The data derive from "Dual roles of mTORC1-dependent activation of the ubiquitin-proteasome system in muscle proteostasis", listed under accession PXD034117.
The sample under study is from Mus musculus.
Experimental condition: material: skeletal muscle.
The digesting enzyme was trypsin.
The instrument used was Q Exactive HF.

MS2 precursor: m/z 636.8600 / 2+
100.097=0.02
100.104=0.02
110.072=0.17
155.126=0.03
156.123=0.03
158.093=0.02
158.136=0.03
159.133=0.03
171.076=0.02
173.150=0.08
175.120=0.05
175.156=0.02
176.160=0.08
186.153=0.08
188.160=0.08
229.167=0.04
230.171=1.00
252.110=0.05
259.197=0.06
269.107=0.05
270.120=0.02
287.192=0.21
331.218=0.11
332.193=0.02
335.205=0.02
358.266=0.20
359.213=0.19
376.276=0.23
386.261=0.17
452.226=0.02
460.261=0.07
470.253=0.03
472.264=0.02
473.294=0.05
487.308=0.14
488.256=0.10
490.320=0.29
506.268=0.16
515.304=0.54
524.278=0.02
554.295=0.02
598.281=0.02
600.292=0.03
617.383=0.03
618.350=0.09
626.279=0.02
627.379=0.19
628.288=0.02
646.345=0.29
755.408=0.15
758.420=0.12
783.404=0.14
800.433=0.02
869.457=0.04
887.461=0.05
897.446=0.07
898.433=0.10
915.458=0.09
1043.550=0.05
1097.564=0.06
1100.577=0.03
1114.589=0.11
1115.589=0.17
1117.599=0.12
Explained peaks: y1 +K[TMT6plex] = 376.276 | y2 +N = 490.320 | y3 +H = 627.379 | y4 +M = 758.420 | y5 +E = 887.461 | b1 +[TMT6plex]-G = 287.192 | b2 +V = 386.261 | b3 +E = 515.304 | b4 +M = 646.345 | b5 +H = 783.404 | b6 +N = 897.446 | y2-NH3 = 473.294 | y5-H2O = 869.457 | a1 = 259.197 | a2 = 358.266 | a3 = 487.308 | a4 = 618.350 | a5 = 755.408 | HN internal = 252.110 | MH internal = 269.107 | H immonium = 110.072 | tag ion = 230.171
Potential peptides:
- [TMT6plex]-GVEMHNK[TMT6plex] (confident, 99%)
Modified residues: a TMT 6/10/11-plex tag on the N-terminus and a TMT 6/10/11-plex tag on K7
Formula: C49[13C]8H95N13[15N]2O15S
Theoretical neutral mass: 1271.7062 Da
Explained intensity: 65%
From protein: Hexokinase-2 (Hk2, O08528)
Protein positions: 552-558
Organism: Mus musculus